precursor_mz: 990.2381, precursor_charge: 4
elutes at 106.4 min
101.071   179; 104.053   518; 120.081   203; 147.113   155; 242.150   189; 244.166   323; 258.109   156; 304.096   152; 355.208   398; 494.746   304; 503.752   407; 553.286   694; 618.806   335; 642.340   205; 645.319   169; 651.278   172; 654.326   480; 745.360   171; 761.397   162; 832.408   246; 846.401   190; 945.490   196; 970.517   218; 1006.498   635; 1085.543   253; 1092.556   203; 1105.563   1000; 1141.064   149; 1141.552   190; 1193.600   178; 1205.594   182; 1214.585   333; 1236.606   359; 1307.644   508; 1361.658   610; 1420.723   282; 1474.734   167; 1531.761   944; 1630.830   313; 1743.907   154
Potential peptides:
1. TDLRFQSSAVMALQEACEAYLVGLFEDTNLCAIHAK (confidence 99%)
Modifications: none
Molecular formula: C173H273N45O55S3
Calculated monoisotopic mass: 3956.9111 Da
Intensity explained: 84%
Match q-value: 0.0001
Measured neutral mass: 3956.923 Da
Residues the ladder does not order: T1-Q6, S7-A9, Q14-E15, A16-Y20, T28-L30, C31-I33, H34-A35
Explained peaks:
101.071	imm. Q
104.053	imm. M
120.081	imm. F
147.113	y1
242.150	internal-LQ
258.109	internal-QE
304.096	internal-EAC
355.208	y3
494.746	b9-18(2+)
503.752	b9(2+)
553.286	b10(2+)
618.806	b11(2+)
642.340	y6
645.319	b12-18(2+)
654.326	b12(2+)
761.397	b6
970.517	y9
1006.498	b9
1085.543	y10
1105.563	b10
1141.064	y21(2+)
1214.585	y11
1236.606	b11
1307.644	b12
1361.658	y12
1420.723	b13
1474.734	y13
1531.761	y14
1630.830	y15
1743.907	y16

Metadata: The biological material was derived from Mus musculus. Sample details: strain: C57BL/10J; extract: SDS lysate, MED FASP LysC and trypsin digest. Protease: trypsin. The spectra come from Q Exactive HF, and fragmentation was by HCD.